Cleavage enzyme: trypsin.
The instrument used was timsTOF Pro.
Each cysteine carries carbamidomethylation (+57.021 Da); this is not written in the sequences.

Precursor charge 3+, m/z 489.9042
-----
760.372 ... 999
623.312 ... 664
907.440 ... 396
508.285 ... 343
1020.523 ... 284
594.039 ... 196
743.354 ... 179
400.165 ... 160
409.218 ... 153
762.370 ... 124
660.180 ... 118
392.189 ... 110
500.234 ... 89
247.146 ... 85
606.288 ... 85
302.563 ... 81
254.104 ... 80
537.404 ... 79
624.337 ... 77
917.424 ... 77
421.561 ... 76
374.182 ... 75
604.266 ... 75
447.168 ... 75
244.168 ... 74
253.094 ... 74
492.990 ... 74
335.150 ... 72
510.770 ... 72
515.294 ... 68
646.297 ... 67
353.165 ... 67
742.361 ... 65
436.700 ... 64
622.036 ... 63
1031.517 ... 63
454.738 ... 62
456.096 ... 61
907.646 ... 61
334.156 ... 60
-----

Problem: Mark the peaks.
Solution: 409.218 -> y3, 508.285 -> y4, 623.312 -> y5, 760.372 -> y6, 907.440 -> y7, 1020.523 -> y8, 510.770 -> y8^2, 392.189 -> y3-NH3, 606.288 -> y5-NH3, 742.361 -> y6-H2O, 247.146 -> int. VF, 253.094 -> int. HD

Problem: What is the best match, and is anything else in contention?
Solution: SSCILFHDVFSR
Conf.: 0.99

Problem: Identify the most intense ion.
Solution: At m/z 760.372: y6, corresponding to the last 6 residues (HDVFSR), charge 1+.